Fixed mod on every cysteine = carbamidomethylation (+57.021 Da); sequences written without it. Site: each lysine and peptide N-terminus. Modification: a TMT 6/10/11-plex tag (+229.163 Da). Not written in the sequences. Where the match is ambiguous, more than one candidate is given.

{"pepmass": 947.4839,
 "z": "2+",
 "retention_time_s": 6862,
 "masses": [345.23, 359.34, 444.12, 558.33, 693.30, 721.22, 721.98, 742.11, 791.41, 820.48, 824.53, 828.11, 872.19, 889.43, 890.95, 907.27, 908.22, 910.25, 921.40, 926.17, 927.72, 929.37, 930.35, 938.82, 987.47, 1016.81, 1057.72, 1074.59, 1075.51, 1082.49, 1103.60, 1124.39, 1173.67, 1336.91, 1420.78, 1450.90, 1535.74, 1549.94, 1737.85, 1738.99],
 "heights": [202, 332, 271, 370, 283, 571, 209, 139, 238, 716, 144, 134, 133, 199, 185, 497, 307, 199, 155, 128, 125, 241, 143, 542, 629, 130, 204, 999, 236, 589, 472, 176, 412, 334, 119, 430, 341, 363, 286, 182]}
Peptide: DVNYVSPVGMEDALR (99%)
Formula: C79[13C]4H133N20[15N]O27S
Calculated monoisotopic mass: 1892.9505 Da
Precursor mass error: +1.4 ppm
Cleavages seen: 9 of 14
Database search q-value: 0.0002
Protein's organism: Paratrimastix pyriformis
Measured neutral mass: 1892.953 Da
Order taken from the database: P7-V8, G9-E11, A13-R15
Fragment annotation: 1074.59 (y(10)); 820.48 (b(5)); 987.47 (y(9)); 721.22 (b(4)); 938.82 (precursor-H2O++); 907.27 (b(6)); 1103.60 (b(8)); 1450.90 (y(13)); 1173.67 (y(11)); 558.33 (b(3)); 1549.94 (y(14)); 1535.74 (b(12)); 1336.91 (y(12)); 359.34 (y(3)); 908.22 (b(6) isotope); 693.30 (a(4)); 444.12 (b(2)); 791.41 (y(7)); 1075.51 (y(10) isotope); 345.23 (b(1)); 889.43 (b(6)-H2O); 1420.78 (b(11))

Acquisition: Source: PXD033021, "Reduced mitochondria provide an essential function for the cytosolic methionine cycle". Biological source: Paratrimastix pyriformis. Recorded for this sample: material: cells; tmt channels: differential centrifugation subcellular fractions (LOPIT). Digest: trypsin. Fragmentation by CID; spectra measured on Orbitrap Fusion. MS2 resolution: low (0.5 m/z tolerance).